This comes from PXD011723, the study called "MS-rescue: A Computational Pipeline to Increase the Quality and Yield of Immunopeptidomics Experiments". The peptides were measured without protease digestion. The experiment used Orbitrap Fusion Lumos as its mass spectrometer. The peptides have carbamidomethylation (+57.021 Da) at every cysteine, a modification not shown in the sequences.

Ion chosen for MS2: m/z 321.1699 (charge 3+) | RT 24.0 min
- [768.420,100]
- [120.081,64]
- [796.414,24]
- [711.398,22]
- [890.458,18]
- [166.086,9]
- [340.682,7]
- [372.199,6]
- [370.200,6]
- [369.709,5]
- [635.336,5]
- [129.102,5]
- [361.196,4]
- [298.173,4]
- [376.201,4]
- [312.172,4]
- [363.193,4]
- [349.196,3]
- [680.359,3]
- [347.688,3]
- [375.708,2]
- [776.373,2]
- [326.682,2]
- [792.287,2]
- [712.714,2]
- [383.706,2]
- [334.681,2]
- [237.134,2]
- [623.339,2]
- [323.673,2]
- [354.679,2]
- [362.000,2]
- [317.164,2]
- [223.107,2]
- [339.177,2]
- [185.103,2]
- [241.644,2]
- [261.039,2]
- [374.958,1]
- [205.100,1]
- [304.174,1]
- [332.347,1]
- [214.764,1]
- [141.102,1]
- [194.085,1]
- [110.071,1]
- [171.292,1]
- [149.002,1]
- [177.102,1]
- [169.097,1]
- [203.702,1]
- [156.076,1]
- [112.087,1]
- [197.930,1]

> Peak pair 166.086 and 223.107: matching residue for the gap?
With a residue mass of 57.021, glycine (G) matches the gap of 57.021.

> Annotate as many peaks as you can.
y1 +F = 166.086, y2 +G = 223.107, y8 = 890.458, b2 +AP = 169.097, b5++ +RNR = 298.173, b6++ +G = 326.682, b7++ +S = 370.200, b8 +G = 796.414, y7-NH3 = 776.373, b6-NH3 = 635.336, b7-H2O++ = 361.196, a2 = 141.102, a8 = 768.420, imm. R-NH3 = 112.087, imm. F = 120.081

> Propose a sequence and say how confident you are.
APRNRGSGF 0.99

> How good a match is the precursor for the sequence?
The calculated m/z equals 321.1703; accordingly, the error equals -1.1 ppm.

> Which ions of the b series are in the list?
b2, b5, b6, b7 and b8.